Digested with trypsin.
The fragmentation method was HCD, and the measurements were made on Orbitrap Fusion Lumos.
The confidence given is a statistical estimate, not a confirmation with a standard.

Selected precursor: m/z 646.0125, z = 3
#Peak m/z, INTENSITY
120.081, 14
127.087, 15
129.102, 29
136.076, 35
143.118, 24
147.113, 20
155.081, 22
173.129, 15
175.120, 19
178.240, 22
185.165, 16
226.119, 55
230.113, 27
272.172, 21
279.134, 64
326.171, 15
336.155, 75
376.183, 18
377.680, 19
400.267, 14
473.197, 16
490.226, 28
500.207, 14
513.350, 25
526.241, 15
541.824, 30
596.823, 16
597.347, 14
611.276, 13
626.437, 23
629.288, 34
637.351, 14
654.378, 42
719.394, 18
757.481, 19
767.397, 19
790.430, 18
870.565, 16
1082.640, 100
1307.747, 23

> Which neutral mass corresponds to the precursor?
The neutral mass is 1935.016 Da, from (m/z − 1.00728) × 3.

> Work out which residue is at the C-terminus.
Arginine [R].

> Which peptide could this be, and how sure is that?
{"LGQNSEPQPDLMLLKPR": "highly likely, 90%"}

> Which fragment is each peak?
y1 = 175.120 | y2 = 272.172 | y3 = 400.267 | y4 = 513.350 | y5 = 626.437 | y6 = 757.481 | y7 = 870.565 | y9 = 1082.640 | y9++ = 541.824 | y11 = 1307.747 | y11++ = 654.378 | b6 = 629.288 | y10-NH3++ = 597.347 | b6-H2O = 611.276 | a2 = 143.118 | internal-PQ = 226.119 | internal-PDL = 326.171